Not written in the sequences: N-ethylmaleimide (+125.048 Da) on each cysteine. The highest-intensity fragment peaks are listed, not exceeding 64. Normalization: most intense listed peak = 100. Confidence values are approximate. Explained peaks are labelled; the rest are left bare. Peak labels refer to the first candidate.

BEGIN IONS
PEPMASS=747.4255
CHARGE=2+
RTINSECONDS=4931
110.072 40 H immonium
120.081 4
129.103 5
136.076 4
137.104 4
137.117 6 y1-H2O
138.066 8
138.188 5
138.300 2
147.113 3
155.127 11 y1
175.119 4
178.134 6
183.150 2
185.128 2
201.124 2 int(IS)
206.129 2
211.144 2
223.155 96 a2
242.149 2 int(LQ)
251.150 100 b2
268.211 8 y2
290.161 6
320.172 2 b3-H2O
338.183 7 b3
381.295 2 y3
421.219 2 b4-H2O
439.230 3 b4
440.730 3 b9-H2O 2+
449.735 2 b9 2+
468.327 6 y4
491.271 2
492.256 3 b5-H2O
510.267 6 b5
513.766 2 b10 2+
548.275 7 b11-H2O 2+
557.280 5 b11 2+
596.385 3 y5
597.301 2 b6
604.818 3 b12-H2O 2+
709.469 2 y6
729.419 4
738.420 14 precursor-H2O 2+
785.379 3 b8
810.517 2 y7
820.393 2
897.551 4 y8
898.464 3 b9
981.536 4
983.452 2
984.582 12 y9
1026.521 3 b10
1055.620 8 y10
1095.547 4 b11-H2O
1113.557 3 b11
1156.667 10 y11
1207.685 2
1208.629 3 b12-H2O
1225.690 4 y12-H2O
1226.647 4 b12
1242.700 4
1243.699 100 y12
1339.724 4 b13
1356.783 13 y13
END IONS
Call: HISTASSTLQSLIK[+8.0142]
Chance of being right: 99%
Could also be: nothing close
PTMs: a heavy SILAC label on K14
Chemical formula: C58[13C]6H112N16[15N]2O22
Precursor error: +1.6 ppm
Share of listed intensity explained: 87%
Cleavages seen: 13 of 13
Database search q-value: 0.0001
Neutral mass: 1492.836 Da
Residues the ladder does not order: none

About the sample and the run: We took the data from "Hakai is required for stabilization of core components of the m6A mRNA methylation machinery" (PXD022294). The origin of the sample is Drosophila melanogaster. The sample: strain: S2R+; material: cells; silac mix: Hakai knockdown (heavy) vs lacZ control knockdown (light), forward. The proteins underwent trypsin digestion. Spectra were acquired by HCD fragmentation; the instrument was Q Exactive Plus.